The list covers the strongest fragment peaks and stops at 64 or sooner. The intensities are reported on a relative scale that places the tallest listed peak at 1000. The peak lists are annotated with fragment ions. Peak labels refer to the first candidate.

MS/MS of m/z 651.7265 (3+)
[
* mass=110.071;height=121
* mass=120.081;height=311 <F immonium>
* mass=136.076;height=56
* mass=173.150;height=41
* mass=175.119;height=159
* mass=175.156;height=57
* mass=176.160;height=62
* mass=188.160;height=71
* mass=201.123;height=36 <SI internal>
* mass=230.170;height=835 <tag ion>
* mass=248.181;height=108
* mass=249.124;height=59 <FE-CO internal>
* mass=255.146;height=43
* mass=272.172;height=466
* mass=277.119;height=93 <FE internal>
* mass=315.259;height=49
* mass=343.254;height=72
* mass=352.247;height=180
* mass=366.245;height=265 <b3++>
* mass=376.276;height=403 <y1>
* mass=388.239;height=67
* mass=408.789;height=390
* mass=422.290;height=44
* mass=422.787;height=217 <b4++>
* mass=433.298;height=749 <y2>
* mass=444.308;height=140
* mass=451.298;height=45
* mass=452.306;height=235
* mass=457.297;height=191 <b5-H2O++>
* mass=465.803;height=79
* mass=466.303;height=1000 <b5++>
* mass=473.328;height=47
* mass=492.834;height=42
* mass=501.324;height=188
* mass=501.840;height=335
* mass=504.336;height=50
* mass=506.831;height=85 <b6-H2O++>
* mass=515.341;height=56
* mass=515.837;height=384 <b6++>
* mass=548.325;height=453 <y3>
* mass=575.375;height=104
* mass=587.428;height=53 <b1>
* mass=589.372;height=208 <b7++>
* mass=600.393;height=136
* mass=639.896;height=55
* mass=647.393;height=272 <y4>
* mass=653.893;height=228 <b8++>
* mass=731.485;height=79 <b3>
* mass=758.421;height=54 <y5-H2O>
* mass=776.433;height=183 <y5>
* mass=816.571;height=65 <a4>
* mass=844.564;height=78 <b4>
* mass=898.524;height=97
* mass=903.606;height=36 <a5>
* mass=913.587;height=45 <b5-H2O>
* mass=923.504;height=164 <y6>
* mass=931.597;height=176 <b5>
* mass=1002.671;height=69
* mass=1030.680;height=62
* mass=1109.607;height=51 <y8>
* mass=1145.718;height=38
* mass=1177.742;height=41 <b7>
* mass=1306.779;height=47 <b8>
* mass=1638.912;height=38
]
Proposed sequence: (+229.16)-K(+229.16)GSISVFEVDGK(+229.16) (confidence 0.99)
Modified residues: a TMT 6/10/11-plex tag on the N-terminus, a TMT 6/10/11-plex tag on K1 and a TMT 6/10/11-plex tag on K12
Monoisotopic mass: 1952.1551 Da
Cleavages seen: 10 of 11
From protein: Histone acetyltransferase KAT7 (KAT7, O95251)
Organism: Homo sapiens
Measured neutral mass: 1952.158 Da

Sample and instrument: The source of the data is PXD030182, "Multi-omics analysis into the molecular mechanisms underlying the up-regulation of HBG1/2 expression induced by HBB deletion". The material is from Homo sapiens. The study asks how homozygous knockout of HBB in the human erythroid progenitor cell line HUDEP2 leads to up-regulation of HBG1/2 (fetal globin). Wild-type and HBB-knockout cells (three biological replicates each) were compared by ATAC-seq, RNA-seq, TMT-labelled proteomics and TiO2-enriched phosphoproteomics. Recorded for this sample: strain: HUDEP2; material: cells; mixed conditions: wild type and HBB knockout. The digest was prepared with trypsin. Acquisition: HCD on LTQ Orbitrap.